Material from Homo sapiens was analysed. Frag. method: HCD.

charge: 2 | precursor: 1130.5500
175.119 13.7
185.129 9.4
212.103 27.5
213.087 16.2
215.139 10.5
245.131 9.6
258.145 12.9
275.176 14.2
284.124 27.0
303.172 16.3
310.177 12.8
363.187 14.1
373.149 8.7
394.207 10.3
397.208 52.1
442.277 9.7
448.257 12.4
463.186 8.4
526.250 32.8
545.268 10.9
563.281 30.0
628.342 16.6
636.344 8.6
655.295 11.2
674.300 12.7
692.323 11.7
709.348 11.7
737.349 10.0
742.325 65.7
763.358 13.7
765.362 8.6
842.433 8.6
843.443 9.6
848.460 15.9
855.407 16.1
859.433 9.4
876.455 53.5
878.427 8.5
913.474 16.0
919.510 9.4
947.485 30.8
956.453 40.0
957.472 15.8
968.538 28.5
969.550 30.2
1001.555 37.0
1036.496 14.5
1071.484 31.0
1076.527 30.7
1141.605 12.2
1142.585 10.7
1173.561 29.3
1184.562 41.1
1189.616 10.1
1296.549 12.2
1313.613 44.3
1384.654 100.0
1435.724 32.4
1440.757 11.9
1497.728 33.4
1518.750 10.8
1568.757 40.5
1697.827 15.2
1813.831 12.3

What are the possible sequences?
KTAFDEAIAELDTLSEESYK, probability 99%

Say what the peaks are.
1384.65 [y(12)], 742.33 [y(6)], 876.46 [b(8)], 397.21 [y(3)], 1313.61 [y(11)], 1184.56 [y(10)], 1568.76 [y(14)], 956.45 [y(8)], 1497.73 [y(13)], 526.25 [y(4)], 1071.48 [y(9)], 947.49 [b(9)], 1076.53 [b(10)], 563.28 [b(5)], 855.41 [y(7)], 1697.83 [y(15)], 763.36 [b(7)], 310.18 [y(2)], 448.26 [b(4)], 692.32 [b(6)], 655.30 [y(5)], 545.27 [b(5)-H2O], 1518.75 [b(14)], 215.14 [internal-TL], 1189.62 [b(11)], 859.43 [b(8)-NH3], 185.13 [internal-AI]

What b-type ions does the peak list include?
b4, b5, b6, b7, b8, b9, b10, b11 and b14.

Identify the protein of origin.
14-3-3 protein zeta/delta (YWHAZ, P63104), residues 193 to 212.

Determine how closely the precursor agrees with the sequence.
Theoretical m/z 1130.5470; mass error +2.7 ppm.

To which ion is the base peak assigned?
The peak at m/z 1384.654 is y(12): the last 12 residues (AELDTLSEESYK), charge 1+.